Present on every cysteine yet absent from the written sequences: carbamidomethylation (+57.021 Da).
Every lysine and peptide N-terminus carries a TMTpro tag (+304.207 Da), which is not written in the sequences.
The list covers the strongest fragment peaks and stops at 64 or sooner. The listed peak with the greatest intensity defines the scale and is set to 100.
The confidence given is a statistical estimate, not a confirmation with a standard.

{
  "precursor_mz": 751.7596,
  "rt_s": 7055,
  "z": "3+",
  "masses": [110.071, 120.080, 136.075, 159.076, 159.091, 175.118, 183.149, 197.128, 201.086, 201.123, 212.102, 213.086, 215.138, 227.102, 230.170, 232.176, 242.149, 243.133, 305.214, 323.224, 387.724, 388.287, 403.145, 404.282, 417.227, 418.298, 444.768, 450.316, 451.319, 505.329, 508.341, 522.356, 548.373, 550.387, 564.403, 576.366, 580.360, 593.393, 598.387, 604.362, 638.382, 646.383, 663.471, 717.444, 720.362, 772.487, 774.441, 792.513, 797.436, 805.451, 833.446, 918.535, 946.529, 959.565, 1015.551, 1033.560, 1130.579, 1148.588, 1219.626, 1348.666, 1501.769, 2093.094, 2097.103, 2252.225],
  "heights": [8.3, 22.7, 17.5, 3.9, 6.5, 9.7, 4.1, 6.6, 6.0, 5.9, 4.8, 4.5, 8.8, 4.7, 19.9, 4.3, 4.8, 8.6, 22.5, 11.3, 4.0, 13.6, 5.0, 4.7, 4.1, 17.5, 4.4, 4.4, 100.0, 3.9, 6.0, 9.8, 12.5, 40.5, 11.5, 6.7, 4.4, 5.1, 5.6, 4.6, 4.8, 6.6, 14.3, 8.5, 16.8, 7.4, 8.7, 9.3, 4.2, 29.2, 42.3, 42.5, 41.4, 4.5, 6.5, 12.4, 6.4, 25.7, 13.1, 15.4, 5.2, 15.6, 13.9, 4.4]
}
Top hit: FH[Oxidation]DIISDAEIEIVK
Conf.: 70%
Observed mass: 2252.257 Da
Peak annotations: y1 451.319, y2 550.387, y3 663.471, y4 792.513, b3 720.362, b4 833.446, b4(2+) 417.227, b5 946.529, b6 1033.560, b7 1148.588, b8 1219.626, b9 1348.666, b6-18 1015.551, b7-18 1130.579, a4 805.451, a5 918.535, int. AE 201.086, int. IS 201.123, int. EI-28 215.138, int. EI 243.133, int. SDAE 403.145, H immonium 110.071, F immonium 120.080, whole tag 305.214

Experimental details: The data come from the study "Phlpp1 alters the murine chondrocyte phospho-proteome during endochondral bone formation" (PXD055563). Organism(s): Mus musculus. Recorded for this sample: material: chondrocytes; extract: total protein (unenriched); fraction: 01. Digestion of the proteins employed trypsin. The data come from Orbitrap Fusion Lumos.